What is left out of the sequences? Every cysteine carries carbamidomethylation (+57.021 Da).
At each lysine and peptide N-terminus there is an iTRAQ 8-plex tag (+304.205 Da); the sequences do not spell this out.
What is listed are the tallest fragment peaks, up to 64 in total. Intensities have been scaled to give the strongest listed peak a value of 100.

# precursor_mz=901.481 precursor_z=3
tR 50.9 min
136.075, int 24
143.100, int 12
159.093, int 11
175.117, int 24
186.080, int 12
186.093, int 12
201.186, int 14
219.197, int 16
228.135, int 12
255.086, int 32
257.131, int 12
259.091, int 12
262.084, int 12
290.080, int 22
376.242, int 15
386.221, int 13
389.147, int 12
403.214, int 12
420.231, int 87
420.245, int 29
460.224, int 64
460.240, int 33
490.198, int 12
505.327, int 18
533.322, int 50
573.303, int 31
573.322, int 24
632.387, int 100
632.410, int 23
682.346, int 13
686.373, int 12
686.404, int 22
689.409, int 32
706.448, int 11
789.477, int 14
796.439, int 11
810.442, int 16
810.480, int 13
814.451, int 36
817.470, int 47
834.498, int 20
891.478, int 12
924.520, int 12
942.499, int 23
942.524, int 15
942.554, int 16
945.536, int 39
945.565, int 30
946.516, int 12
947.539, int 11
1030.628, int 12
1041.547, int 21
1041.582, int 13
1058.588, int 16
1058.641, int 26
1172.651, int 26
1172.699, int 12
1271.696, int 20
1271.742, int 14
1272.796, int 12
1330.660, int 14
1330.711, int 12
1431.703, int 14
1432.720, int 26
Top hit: DIVGQQINVTCEVQQLLGNNR, near certain
Formula: C106[13C]7H192N35[15N]O38S; Theoretical neutral mass: 2701.4124 Da; Explained intensity: 48%; Cleavages seen: 16 of 20; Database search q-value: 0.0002; Residues the ladder does not order: I7-N8, C11-E12, G18-N20
Annotation: 175.117 y(1), 228.135 IN internal, 262.084 TC internal, 290.080 CE internal, 389.147 CEV internal, 420.245 b(1), 460.224 y(4), 490.198 VTCE internal, 505.327 a(2), 533.322 b(2), 573.303 y(5), 632.387 b(3), 686.404 y(6), 689.409 b(4), 789.477 a(5), 814.451 y(7), 817.470 b(5), 942.499 y(8), 945.536 b(6), 1041.582 y(9), 1172.651 b(8), 1271.742 b(9), 1330.660 y(11), 1431.703 y(12)

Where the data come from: Source organism: Arachis hypogaea. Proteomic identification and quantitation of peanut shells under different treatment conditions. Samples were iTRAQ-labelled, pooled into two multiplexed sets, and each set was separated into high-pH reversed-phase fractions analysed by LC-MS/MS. The sample: run type: fraction series; material: shell; extract: high-pH reversed-phase peptide fraction; itraq channels: mixed treatment conditions. The digesting enzyme was trypsin. Instrument used: TripleTOF 5600.